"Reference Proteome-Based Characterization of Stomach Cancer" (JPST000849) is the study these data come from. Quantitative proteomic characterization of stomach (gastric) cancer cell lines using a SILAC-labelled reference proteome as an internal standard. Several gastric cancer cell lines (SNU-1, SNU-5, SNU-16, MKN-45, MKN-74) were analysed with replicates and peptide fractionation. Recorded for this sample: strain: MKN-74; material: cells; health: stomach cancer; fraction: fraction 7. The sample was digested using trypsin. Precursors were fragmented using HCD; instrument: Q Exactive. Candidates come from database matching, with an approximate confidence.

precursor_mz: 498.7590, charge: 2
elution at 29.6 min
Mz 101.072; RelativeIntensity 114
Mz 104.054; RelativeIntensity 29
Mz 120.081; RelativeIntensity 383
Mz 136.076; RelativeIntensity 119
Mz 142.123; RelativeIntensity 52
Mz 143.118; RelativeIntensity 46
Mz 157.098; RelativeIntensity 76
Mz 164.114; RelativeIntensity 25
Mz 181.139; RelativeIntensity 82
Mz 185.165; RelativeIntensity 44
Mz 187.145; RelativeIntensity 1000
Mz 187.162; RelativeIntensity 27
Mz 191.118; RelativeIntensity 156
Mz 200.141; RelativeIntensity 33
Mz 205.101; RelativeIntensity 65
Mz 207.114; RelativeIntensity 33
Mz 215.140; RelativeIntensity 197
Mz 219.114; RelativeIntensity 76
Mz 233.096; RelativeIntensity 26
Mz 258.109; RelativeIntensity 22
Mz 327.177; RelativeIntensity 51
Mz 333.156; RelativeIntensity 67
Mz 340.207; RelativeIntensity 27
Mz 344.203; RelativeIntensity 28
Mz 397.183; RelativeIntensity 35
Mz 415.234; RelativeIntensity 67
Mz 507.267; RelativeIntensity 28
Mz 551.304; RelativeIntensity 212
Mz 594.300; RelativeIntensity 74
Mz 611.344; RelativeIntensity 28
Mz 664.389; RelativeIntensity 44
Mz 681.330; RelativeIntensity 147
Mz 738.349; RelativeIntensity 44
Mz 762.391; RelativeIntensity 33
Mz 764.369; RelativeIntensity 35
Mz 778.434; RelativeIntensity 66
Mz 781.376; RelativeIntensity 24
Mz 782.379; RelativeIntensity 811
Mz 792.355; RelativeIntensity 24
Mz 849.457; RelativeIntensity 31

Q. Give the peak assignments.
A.
y(1) +R[Label:13C(6)]	181.139
y(2) +Y	344.203
y(3) +Y	507.267
y(4) +S	594.300
y(5) +S	681.330
y(6) +T	782.379
b(2) +TI	215.140
y(1)-NH3	164.114
y(2)-NH3	327.177
y(6)-H2O	764.369
a(2)	187.145
Imm-Y	136.076

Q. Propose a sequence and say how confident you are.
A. TITSSYYR[Label:13C(6)] (prob. 99%)